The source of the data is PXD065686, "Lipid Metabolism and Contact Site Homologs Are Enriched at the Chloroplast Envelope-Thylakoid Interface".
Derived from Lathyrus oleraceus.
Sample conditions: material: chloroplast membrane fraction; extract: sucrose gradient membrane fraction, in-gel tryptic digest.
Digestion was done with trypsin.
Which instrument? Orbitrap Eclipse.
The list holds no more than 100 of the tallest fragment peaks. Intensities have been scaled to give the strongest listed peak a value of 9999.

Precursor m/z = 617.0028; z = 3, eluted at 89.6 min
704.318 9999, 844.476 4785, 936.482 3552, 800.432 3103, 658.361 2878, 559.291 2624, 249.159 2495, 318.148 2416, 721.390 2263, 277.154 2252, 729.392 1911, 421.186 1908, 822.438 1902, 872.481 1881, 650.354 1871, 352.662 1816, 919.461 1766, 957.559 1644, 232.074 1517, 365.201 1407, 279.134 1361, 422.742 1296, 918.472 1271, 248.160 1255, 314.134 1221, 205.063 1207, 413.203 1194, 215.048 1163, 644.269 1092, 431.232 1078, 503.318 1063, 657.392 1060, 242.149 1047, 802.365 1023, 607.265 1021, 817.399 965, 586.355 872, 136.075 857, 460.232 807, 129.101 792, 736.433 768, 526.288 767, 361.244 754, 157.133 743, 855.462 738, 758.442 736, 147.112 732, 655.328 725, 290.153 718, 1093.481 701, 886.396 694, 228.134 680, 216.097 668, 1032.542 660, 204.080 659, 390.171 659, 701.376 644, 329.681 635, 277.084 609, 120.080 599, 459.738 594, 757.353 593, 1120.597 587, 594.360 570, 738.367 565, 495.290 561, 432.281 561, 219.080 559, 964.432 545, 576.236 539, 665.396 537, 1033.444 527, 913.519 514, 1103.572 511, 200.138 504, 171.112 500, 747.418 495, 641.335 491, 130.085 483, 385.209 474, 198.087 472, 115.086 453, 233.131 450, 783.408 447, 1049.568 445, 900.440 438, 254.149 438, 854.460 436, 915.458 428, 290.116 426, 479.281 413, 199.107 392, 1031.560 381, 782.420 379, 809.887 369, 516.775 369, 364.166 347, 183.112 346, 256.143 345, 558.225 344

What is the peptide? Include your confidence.
- M(ox)GLLQVAAINTAM(ox)AALTK (confidence 0.99)

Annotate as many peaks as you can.
y9	936.48
b8	800.43
b6	658.36
b5	559.29
b3	318.15
y7	721.39
b7	729.39
y8	822.44
y9-CH4SO	872.48
y6	650.35
y9-NH3	919.46
y9-H2O	918.47
y2	248.16
b2	205.06
b4	431.23
y5	503.32
y7-CH4SO	657.39
internal VAA	242.15
y6-CH4SO	586.36
y9-NH3 2+	460.23
y1-H2O	129.10
b8-CH4SO	736.43
y3	361.24
y8-CH4SO	758.44
y1	147.11
a3	290.15
y10-NH3	1032.54
y14-NH3 2+	701.38
y9-H2O 2+	459.74
y11	1120.60
b6-CH4SO	594.36
b5-CH4SO	495.29
y4	432.28
b7-CH4SO	665.40
b9	913.52
y11-NH3	1103.57
b6-NH3	641.34
y1-NH3	130.09
b8-NH3	783.41
y10	1049.57
b3-CH4SO	254.15
internal AM(ox)A	290.12
y10-H2O	1031.56
b8-H2O	782.42
y10-NH3 2+	516.78

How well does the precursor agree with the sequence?
Referenced to the computed m/z of 617.0022, the error is +0.9 ppm.

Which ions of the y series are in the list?
y1, y2, y3, y4, y5, y6, y7, y8, y9, y10 and y11.

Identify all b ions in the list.
b2, b3, b4, b5, b6, b7, b8 and b9.